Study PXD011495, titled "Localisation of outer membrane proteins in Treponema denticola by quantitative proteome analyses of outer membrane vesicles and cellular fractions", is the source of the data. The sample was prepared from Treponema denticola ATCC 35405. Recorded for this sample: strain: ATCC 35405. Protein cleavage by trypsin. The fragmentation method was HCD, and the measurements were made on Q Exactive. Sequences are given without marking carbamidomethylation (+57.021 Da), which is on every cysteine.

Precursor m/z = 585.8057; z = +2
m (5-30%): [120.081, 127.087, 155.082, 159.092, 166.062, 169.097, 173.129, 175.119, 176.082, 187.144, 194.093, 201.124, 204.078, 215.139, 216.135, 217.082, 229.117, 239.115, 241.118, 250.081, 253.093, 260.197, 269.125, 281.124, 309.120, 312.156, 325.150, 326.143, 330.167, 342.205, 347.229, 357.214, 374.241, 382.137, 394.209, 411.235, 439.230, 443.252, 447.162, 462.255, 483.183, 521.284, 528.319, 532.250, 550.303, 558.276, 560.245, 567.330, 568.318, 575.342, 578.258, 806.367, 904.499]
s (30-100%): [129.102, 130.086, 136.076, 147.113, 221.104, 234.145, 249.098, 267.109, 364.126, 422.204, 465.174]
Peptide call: EHDTILDLSK
Posterior probability: 99%
Molecular formula: C50H83N13O19
Bond coverage: 9 of 9
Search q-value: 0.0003
Protein's organism: Treponema denticola
Measured neutral mass: 1169.597 Da
Residues the ladder does not order: none
Peak annotations: 129.102: y(1)-H2O, 130.086: y(1)-NH3, 147.113: y(1), 216.135: y(2)-H2O, 234.145: y(2), 239.115: a(2), 249.098: b(2)-H2O, 267.109: b(2), 312.156: int(DTI-H2O), 330.167: int(DTI), 342.205: int(ILD), 347.229: y(3), 364.126: b(3)-H2O, 382.137: b(3), 443.252: int(DTIL), 462.255: y(4), 465.174: b(4)-H2O, 483.183: b(4), 521.284: y(9)++, 575.342: y(5), 578.258: b(5)-H2O, 806.367: b(7)-H2O, 904.499: y(8)